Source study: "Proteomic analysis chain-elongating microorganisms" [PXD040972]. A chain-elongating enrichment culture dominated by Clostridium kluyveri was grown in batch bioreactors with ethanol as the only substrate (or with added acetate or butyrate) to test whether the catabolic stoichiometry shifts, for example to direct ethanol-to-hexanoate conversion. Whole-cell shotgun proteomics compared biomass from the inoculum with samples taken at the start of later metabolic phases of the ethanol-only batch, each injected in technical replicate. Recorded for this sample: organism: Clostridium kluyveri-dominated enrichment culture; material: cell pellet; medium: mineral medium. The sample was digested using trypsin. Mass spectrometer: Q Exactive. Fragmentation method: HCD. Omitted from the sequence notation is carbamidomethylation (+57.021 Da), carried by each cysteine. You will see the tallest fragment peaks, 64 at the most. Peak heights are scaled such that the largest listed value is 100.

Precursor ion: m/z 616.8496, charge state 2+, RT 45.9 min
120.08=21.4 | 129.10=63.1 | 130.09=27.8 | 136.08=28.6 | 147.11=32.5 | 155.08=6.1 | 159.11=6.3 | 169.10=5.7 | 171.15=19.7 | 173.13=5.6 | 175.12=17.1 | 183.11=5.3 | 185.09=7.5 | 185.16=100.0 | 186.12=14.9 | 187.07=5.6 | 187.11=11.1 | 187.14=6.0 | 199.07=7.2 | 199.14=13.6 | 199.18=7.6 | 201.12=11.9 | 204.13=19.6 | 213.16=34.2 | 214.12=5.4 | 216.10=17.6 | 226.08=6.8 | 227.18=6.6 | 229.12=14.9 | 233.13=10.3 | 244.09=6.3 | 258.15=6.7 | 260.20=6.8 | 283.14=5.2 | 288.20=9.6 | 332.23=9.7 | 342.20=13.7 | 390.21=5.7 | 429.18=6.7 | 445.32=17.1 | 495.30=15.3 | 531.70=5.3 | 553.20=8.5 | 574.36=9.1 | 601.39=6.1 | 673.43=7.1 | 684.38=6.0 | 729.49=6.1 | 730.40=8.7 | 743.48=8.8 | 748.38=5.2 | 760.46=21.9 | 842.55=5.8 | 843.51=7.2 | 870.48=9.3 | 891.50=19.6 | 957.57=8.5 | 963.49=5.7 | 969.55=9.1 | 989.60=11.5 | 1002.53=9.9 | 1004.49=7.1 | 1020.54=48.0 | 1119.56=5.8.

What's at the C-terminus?
K, that is, lysine.

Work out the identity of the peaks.
147.11 -> y1+ +K, 332.23 -> y3+ +GK, 445.32 -> y4+ +L, 574.36 -> y5+ +E, 673.43 -> y6+ +V, 760.46 -> y7+ +S, 891.50 -> y8+ +M, 1020.54 -> y9+ +E, 213.16 -> b2+ +LV, 342.20 -> b3+ +E, 129.10 -> y1-H2O+, 130.09 -> y1-NH3+, 1002.53 -> y9-H2O+, 185.16 -> a2+

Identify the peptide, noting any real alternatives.
#1 LVEMSVELGKK (prob. 0.95)

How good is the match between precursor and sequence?
Calculated m/z 616.8496 implies an error of 0.0 ppm.

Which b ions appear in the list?
b2 and b3.

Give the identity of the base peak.
The signal at m/z 185.16 corresponds to a2+, namely the first 2 residues (LV), charge 1+, minus CO.

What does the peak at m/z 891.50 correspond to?
Assignment for m/z 891.50: y8+, i.e. the last 8 residues (MSVELGKK), charge 1+.